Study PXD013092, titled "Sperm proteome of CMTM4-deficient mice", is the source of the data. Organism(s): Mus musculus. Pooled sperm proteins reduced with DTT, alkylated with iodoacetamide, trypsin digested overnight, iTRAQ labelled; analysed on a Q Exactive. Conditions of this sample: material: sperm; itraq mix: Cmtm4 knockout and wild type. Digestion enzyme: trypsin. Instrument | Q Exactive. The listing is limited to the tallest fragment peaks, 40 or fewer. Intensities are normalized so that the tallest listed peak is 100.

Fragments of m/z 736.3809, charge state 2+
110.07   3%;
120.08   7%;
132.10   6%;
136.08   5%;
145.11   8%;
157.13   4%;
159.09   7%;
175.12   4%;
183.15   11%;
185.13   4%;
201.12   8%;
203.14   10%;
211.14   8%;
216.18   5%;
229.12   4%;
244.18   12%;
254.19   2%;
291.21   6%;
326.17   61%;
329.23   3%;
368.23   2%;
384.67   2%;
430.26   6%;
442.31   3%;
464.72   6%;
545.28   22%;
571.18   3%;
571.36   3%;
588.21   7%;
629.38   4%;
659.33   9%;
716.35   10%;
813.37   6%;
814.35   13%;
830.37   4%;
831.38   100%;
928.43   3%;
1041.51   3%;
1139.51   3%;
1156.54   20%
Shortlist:
1. [+144.1021]-VWDNGDPLDIAL: 99%
Modifications: an iTRAQ 4-plex tag on the N-terminus; Molecular formula: C64[13C]3H102N15[15N]O21; Monoisotopic mass: 1470.7476 Da; Cleavages seen: 11 of 11; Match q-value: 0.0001; Source protein: Flavin-containing monooxygenase (Gm4846, B2RWH8); Protein positions: 225-236; Precursor neutral mass: 1470.747 Da; Order taken from the database: none
Peak annotations:
132.10 → y1+
145.11 → cleaved tag
159.09 → imm(W)
183.15 → int PL-CO
185.13 → y2-H2O+
201.12 → int LD-CO
203.14 → y2+
211.14 → int PL
216.18 → a1+
229.12 → int LD
244.18 → b1+
326.17 → int DPL
430.26 → b2+
545.28 → b3+
659.33 → b4+
716.35 → b5+
813.37 → b6-H2O+
814.35 → b6-NH3+
831.38 → b6+
928.43 → b7+
1041.51 → b8+
1139.51 → b9-NH3+
1156.54 → b9+